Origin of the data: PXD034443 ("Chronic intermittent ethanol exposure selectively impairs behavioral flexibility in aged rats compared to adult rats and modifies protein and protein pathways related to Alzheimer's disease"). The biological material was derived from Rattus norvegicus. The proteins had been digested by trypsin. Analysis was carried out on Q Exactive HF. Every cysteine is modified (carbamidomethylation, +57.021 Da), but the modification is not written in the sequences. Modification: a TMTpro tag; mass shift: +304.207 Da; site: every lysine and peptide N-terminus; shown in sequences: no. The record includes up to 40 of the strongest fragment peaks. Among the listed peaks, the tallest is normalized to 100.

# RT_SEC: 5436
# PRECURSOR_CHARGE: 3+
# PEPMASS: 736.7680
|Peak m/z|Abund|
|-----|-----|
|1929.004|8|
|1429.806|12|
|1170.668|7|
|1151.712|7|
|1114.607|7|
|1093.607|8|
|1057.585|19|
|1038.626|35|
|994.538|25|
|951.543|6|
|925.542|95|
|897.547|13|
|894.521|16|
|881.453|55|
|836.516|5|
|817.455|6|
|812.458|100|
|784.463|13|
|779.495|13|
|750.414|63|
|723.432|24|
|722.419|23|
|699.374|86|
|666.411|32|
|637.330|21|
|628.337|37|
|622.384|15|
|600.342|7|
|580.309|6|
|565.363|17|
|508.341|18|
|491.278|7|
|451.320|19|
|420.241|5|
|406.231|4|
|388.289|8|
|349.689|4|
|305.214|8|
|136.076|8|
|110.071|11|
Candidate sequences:
1. DAHALLLLYDITNK 99%
PTMs: only the fixed ones
Backbone bonds with an ion: 13 of 13
Protein match: Ras-related protein Rab-26 (Rab26, P51156)
Protein's organism: Rattus norvegicus
Order not shown by the fragments: none
Peak assignments: 110.071 = Imm-H | 136.076 = Imm-Y | 305.214 = cleaved tag | 420.241 = b1 | 451.320 = y1 | 491.278 = b2 | 565.363 = y2 | 600.342 = a3 | 628.337 = b3 | 666.411 = y3 | 699.374 = b4 | 779.495 = y4 | 784.463 = a5 | 812.458 = b5 | 894.521 = y5 | 897.547 = a6 | 925.542 = b6 | 1038.626 = b7 | 1057.585 = y6 | 1151.712 = b8 | 1170.668 = y7 | 1429.806 = b10